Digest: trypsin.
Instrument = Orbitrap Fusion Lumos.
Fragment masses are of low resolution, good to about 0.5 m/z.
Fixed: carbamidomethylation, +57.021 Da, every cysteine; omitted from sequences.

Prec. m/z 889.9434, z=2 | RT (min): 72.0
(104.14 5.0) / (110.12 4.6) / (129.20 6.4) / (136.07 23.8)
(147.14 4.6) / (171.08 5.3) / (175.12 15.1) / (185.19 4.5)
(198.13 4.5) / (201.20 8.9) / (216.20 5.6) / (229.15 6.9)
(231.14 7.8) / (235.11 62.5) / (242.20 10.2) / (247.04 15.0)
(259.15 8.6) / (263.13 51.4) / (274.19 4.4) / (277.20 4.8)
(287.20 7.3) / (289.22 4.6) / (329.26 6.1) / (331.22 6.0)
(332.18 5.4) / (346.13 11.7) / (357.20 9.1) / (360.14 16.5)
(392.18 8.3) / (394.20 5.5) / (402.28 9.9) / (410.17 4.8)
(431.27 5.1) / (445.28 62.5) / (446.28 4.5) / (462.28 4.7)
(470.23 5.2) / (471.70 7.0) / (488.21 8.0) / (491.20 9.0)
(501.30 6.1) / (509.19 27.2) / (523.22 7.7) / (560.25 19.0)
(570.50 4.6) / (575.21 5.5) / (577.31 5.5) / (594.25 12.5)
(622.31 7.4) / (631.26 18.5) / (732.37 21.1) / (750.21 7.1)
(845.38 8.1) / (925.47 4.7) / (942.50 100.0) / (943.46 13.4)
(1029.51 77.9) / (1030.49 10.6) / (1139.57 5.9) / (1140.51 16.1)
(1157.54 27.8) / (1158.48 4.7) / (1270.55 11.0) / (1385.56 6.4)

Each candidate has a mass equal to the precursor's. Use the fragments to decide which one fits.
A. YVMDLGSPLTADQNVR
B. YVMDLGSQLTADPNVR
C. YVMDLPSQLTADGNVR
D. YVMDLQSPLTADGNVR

YVMDLQSPLTADGNVR, candidate D. Matches among the b and y ions: 10 for A, 9 for B, 14 for C and 18 for D.

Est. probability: 0.99
Labelled peaks: 104.14 -> imm(M) | 175.12 -> y1 | 235.11 -> a2 | 263.13 -> b2 | 274.19 -> y2 | 394.20 -> b3 | 445.28 -> y4 | 446.28 -> y4 M+1 | 471.70 -> y9²⁺ | 491.20 -> b4-H2O | 509.19 -> b4 | 560.25 -> y5 | 594.25 -> a5 | 622.31 -> b5 | 631.26 -> y6 | 732.37 -> y7 or b6-H2O | 845.38 -> y8 | 925.47 -> y9-NH3 | 942.50 -> y9 | 943.46 -> y9 M+1 | 1029.51 -> y10 | 1139.57 -> y11-H2O | 1140.51 -> y11-NH3 | 1157.54 -> y11 | 1158.48 -> y11 M+1 | 1270.55 -> y12 | 1385.56 -> y13